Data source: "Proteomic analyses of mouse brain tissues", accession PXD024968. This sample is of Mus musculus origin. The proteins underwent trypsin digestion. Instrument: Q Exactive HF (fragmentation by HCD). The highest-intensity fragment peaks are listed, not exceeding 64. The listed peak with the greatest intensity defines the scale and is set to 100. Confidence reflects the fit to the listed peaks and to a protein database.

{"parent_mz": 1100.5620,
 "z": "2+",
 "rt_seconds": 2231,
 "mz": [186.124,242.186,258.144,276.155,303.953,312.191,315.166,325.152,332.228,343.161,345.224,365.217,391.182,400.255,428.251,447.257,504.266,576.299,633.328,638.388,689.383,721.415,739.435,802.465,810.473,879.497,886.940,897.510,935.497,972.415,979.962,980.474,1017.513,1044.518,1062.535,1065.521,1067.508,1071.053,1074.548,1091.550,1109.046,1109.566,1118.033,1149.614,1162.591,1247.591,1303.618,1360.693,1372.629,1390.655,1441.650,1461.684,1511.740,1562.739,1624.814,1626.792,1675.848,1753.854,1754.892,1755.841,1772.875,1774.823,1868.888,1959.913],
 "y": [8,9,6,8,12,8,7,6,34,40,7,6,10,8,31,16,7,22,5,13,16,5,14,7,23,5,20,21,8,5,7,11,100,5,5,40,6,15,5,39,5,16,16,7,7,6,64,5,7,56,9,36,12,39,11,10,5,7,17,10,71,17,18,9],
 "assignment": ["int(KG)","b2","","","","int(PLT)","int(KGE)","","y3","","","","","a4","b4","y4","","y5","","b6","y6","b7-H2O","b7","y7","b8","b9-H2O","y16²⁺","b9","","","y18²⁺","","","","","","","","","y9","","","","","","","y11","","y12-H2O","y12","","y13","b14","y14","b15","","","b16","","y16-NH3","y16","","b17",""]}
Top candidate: LKGEPLTASPDC[+57.0215]EIIEDGKK
Conf.: very high
Alternatives: none found
Modifications: carbamidomethylation on C12; Molecular formula: C94H158N24O34S; Theoretical neutral mass: 2199.1093 Da; Intensity explained: 60%; Bonds covered: 12 of 19; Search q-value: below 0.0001; Protein's organism: Mus musculus; Neutral mass: 2199.109 Da